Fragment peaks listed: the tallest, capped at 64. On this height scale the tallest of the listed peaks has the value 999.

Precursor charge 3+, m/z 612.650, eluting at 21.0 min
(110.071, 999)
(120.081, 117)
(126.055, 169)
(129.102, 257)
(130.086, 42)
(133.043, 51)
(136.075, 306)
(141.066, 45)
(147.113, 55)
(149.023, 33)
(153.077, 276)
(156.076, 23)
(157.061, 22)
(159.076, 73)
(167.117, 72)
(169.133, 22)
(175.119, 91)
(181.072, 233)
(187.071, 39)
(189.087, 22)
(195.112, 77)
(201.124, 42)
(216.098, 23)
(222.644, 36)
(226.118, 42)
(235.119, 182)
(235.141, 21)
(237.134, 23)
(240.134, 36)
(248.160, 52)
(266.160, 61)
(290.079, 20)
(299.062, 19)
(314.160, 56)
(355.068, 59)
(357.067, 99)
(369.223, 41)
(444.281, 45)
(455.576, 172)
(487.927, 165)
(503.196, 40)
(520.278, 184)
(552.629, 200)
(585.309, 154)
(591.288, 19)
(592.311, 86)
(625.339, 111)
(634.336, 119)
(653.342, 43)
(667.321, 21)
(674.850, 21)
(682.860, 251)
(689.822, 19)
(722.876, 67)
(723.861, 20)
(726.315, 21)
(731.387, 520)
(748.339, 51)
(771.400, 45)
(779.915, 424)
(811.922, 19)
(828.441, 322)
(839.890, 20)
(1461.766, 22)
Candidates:
1. [Carbamyl]-HPPPPPFQNQQRPPR	0.99
Mods: carbamylation on the N-terminus | Formula: C82H122N28O21 | Monoisotopic mass: 1834.9339 Da
Peaks accounted for:
(110.071, 999) "H immonium"
(120.081, 117) "F immonium"
(126.055, 169) "unknown"
(129.102, 257) "unknown"
(130.086, 42) "unknown"
(133.043, 51) "unknown"
(136.075, 306) "unknown"
(141.066, 45) "unknown"
(147.113, 55) "unknown"
(149.023, 33) "unknown"
(153.077, 276) "a1"
(156.076, 23) "unknown"
(157.061, 22) "unknown"
(159.076, 73) "unknown"
(167.117, 72) "PP-CO internal"
(169.133, 22) "unknown"
(175.119, 91) "y1"
(181.072, 233) "b1"
(187.071, 39) "unknown"
(189.087, 22) "unknown"
(195.112, 77) "PP internal"
(201.124, 42) "unknown"
(216.098, 23) "unknown"
(222.644, 36) "unknown"
(226.118, 42) "unknown"
(235.119, 182) "unknown"
(235.141, 21) "unknown"
(237.134, 23) "unknown"
(240.134, 36) "unknown"
(248.160, 52) "unknown"
(266.160, 61) "unknown"
(290.079, 20) "unknown"
(299.062, 19) "unknown"
(314.160, 56) "unknown"
(355.068, 59) "unknown"
(357.067, 99) "unknown"
(369.223, 41) "y3"
(444.281, 45) "unknown"
(455.576, 172) "unknown"
(487.927, 165) "y12+++"
(503.196, 40) "unknown"
(520.278, 184) "y13+++"
(552.629, 200) "y14+++"
(585.309, 154) "unknown"
(591.288, 19) "unknown"
(592.311, 86) "unknown"
(625.339, 111) "unknown"
(634.336, 119) "y10++"
(653.342, 43) "unknown"
(667.321, 21) "unknown"
(674.850, 21) "unknown"
(682.860, 251) "y11++"
(689.822, 19) "unknown"
(722.876, 67) "y12-NH3++"
(723.861, 20) "unknown"
(726.315, 21) "unknown"
(731.387, 520) "y12++"
(748.339, 51) "unknown"
(771.400, 45) "y13-NH3++"
(779.915, 424) "y13++"
(811.922, 19) "unknown"
(828.441, 322) "y14++"
(839.890, 20) "unknown"
(1461.766, 22) "y12"

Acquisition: Species: Homo sapiens. Conditions of this sample: material: urine; clinical group: healthy; extract: protein fraction (ultrafiltration retentate, digested); fraction: fraction 7-9; method: LC-MS/MS, Q Exactive. Fragmentation method: HCD.